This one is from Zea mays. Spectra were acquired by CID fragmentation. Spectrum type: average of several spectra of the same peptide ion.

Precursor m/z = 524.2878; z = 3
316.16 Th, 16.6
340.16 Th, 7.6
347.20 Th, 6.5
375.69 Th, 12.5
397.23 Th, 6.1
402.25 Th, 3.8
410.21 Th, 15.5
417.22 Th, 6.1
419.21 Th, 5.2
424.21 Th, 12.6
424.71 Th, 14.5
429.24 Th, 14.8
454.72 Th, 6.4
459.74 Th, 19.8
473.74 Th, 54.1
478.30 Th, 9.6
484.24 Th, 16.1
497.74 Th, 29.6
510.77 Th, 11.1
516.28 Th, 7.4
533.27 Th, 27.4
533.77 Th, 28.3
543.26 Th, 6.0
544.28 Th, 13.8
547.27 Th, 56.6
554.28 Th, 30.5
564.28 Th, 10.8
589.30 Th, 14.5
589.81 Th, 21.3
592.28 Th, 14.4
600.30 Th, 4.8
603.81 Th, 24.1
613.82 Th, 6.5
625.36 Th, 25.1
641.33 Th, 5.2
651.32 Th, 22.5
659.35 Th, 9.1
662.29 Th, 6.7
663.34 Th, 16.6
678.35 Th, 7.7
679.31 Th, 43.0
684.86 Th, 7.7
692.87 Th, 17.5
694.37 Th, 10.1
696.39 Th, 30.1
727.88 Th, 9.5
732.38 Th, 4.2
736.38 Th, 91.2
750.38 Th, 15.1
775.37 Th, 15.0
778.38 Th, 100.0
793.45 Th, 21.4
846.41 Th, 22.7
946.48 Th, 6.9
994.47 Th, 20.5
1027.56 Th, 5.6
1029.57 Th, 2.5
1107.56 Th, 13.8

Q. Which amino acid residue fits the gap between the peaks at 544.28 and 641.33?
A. Observed 97.05, residue mass 97.05, matched to proline (P).

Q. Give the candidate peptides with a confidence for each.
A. VSSNRPHPAFLFAK, probability 99%

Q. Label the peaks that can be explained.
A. [(316.16, "internal PAF"), (347.20, "y3-H2O"), (397.23, "y7++"), (429.24, "internal PAFL"), (473.74, "b9++"), (478.30, "y4"), (516.28, "a5"), (544.28, "b5"), (547.27, "b10++"), (603.81, "b11++"), (625.36, "y5"), (641.33, "b6"), (663.34, "internal PHPAFL"), (692.87, "y12++"), (696.39, "y6"), (727.88, "y13-NH3++"), (736.38, "y13++"), (750.38, "a7"), (778.38, "b7"), (793.45, "y7"), (946.48, "b9"), (1027.56, "y9")]

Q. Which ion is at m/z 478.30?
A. The ion observed at m/z 478.30 is y4. It represents the last 4 residues (LFAK), charge 1+.

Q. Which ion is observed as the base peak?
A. The ion b7 accounts for m/z 778.38: the first 7 residues (VSSNRPH), charge 1+.